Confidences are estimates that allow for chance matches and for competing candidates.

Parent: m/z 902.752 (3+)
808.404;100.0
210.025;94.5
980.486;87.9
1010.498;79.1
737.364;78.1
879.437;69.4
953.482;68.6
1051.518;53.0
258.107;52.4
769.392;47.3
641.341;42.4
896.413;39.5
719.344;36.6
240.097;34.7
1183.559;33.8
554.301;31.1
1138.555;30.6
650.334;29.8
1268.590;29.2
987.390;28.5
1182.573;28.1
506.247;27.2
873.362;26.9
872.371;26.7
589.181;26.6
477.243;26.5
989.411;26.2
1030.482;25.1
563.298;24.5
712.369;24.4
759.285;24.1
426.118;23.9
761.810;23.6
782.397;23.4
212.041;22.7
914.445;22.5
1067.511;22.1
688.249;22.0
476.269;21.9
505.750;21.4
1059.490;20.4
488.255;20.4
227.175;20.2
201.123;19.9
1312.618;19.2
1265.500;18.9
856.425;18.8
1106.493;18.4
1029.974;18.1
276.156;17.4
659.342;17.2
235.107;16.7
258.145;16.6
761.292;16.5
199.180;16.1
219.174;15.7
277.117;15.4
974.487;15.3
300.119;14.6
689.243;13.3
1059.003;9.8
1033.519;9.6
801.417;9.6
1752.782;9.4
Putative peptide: (ac)-KLC(cam)YVALDFENEMATAASSSSLEK
Confidence: 0.90
Modifications: acetylation on the N-terminus and carbamidomethylation on C3
Calculated mass: 2705.2564 Da
Matched intensity: 31%
Bond coverage: 11 of 23
Order taken from the database: L2-E12, S21-L22, E23-K24
Peak labels:
808.404;100.0 y8
210.025;94.5 ?
980.486;87.9 y10
1010.498;79.1 ?
737.364;78.1 y7
879.437;69.4 y9
953.482;68.6 ?
1051.518;53.0 y11
258.107;52.4 ?
769.392;47.3 ?
641.341;42.4 ?
896.413;39.5 ?
719.344;36.6 y7-H2O
240.097;34.7 ?
1183.559;33.8 ?
554.301;31.1 ?
1138.555;30.6 ?
650.334;29.8 y6
1268.590;29.2 y23(2+)
987.390;28.5 ?
1182.573;28.1 y12
506.247;27.2 ?
873.362;26.9 ?
872.371;26.7 ?
589.181;26.6 ?
477.243;26.5 ?
989.411;26.2 ?
1030.482;25.1 ?
563.298;24.5 y5
712.369;24.4 ?
759.285;24.1 ?
426.118;23.9 ?
761.810;23.6 ?
782.397;23.4 ?
212.041;22.7 ?
914.445;22.5 ?
1067.511;22.1 ?
688.249;22.0 ?
476.269;21.9 y4
505.750;21.4 ?
1059.490;20.4 ?
488.255;20.4 ?
227.175;20.2 ?
201.123;19.9 ?
1312.618;19.2 ?
1265.500;18.9 ?
856.425;18.8 ?
1106.493;18.4 ?
1029.974;18.1 ?
276.156;17.4 y2
659.342;17.2 ?
235.107;16.7 ?
258.145;16.6 y2-H2O
761.292;16.5 ?
199.180;16.1 ?
219.174;15.7 ?
277.117;15.4 ?
974.487;15.3 ?
300.119;14.6 ?
689.243;13.3 ?
1059.003;9.8 ?
1033.519;9.6 y11-H2O
801.417;9.6 ?
1752.782;9.4 ?

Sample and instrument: Taxonomy: Homo sapiens. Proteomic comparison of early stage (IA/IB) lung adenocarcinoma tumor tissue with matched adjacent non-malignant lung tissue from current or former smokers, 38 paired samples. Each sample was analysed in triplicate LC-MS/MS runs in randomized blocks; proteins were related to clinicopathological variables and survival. Sample details: material: lung tissue; clinical group: adjacent non-malignant lung tissue; method: nanoLC-MS/MS, Q Exactive Plus, data-dependent, label-free. Fragmentation: HCD.